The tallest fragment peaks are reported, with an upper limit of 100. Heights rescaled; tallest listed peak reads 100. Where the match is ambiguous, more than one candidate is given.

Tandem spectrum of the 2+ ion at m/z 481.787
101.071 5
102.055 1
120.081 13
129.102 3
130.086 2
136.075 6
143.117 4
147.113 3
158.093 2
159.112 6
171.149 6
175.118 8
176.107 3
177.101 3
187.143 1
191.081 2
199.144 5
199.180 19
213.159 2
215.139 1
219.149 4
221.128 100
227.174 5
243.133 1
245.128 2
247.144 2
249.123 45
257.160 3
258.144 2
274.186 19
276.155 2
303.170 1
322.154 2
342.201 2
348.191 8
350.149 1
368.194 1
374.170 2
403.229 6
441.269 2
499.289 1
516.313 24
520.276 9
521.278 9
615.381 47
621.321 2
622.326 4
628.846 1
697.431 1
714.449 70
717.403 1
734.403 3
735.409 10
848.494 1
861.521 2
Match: TFVVLEVR
Est. probability: 99%
Matched intensity: 76%
Cleavages seen: 7 of 7
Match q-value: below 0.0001
Precursor neutral mass: 961.559 Da
Stretches of unproven order: none
Matched peaks: y1 (175.118), y2 (274.186), y3 (403.229), y4 (516.313), y5 (615.381), y6 (714.449), y7 (861.521), b2 (249.123), b3 (348.191), y1-NH3 (158.093), y2-NH3 (257.160), y4-NH3 (499.289), a2 (221.128), int. VV-CO (171.149), int. VV (199.144), int. VL (213.159), int. LE-CO (215.139), int. FV-CO (219.149), int. LE (243.133), int. FV (247.144), int. VLE (342.201), int. VVLE (441.269), E immonium (102.055), F immonium (120.081)

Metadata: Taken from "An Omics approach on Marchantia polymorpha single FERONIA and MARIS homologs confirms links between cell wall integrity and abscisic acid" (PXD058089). The biological material was derived from Marchantia polymorpha. Conditions of this sample: run type: fraction series; material: thallus with rhizoids; pooled conditions: Tak-1, Tak-2, Mpfer-1, Mpmri-1; extract: strong cation exchange fractionation; fraction: SCX fraction 8. Protein cleavage by trypsin. The fragmentation method was HCD, and the measurements were made on Q Exactive Plus.